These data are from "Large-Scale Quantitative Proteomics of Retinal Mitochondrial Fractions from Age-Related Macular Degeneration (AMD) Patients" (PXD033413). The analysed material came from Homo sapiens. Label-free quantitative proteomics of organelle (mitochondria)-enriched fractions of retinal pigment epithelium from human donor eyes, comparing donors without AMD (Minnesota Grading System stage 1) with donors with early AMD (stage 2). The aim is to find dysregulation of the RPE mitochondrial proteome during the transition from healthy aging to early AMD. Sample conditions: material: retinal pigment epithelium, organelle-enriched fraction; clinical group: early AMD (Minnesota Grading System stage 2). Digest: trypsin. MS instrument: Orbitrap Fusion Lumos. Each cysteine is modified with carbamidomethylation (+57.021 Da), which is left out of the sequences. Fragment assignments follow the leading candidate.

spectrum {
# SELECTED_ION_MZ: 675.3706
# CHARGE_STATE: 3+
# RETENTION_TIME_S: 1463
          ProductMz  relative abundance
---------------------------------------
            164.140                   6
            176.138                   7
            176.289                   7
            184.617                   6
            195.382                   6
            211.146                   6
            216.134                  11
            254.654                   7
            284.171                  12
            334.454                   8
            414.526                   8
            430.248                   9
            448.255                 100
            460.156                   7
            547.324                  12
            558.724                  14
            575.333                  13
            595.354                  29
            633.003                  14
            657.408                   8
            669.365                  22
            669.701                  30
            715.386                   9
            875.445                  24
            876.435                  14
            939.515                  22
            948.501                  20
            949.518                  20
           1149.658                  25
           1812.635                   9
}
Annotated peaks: 284.171 [y2 +HK] | 595.354 [y5 +PIT] | 939.515 [y8 +SEK] | 1149.658 [y10 +PL] | 575.333 [y10++] | 948.501 [y17++] | 216.134 [b2 +KS] | 875.445 [b8] | 669.365 [prec-H2O+++] | 669.701 [prec-NH3+++]
Candidate: KSDLDTSKPLSEKPITHK
P(correct): 0.90
Next best: none
Modified residues: none
Elemental formula: C88H150N24O30
Share of listed intensity explained: 43%
From protein: Solute carrier family 12 member 2 (SLC12A2, P55011)
Organism: Homo sapiens
Observed mass: 2023.090 Da
Residues whose order the peaks leave open: D3-K8, P9-L10, S11-K13, P14-T16, H17-K18